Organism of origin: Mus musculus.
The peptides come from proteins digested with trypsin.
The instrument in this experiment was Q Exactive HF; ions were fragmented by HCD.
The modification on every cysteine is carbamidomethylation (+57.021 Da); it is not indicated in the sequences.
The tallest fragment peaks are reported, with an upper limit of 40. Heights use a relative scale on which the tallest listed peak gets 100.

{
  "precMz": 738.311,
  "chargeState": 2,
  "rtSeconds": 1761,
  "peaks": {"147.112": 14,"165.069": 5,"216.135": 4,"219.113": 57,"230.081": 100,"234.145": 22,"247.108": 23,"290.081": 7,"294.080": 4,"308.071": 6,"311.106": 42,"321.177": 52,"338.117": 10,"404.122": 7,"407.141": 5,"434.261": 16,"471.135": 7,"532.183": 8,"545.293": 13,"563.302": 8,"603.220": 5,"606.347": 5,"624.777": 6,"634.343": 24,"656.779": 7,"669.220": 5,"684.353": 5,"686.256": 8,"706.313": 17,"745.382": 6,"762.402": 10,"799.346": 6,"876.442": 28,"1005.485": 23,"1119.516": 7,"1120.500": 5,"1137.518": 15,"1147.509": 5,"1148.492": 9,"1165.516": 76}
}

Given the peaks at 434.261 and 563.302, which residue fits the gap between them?
The spacing of 129.041 matches threonine (T) with formylation, whose residue mass is 129.043.

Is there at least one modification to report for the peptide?
Yes, as follows: oxidation on M2 and formylation on T8.

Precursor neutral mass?
The expression (m/z − 1.00728) × 2 evaluates to 1474.607 Da.

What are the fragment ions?
147.112 is y1 +K, 234.145 is y2 +S, 321.177 is y3 +S, 434.261 is y4 +I, 563.302 is y5 +T[+27.9949], 634.343 is y6 +A, 762.402 is y7 +Q, 876.442 is y8 +N, 1005.485 is y9 +E, 1165.516 is y10 +C, 656.779 is y11^2 +M[+15.9949], 311.106 is b2 +YM[+15.9949], 471.135 is b3 +C, 216.135 is y2-H2O, 545.293 is y5-H2O, 1147.509 is y10-H2O, 1148.492 is y10-NH3, 624.777 is y11-CH4SO^2, 247.108 is b2-CH4SO, 407.141 is b3-CH4SO, 706.313 is precursor-CH4SO^2, 290.081 is CE internal, 308.071 is M[+15.9949]C internal, 404.122 is CEN internal, 532.183 is CENQ internal

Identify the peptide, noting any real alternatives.
1. YM[+15.9949]CENQAT[+27.9949]ISSK | strong

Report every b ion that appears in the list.
b2 and b3.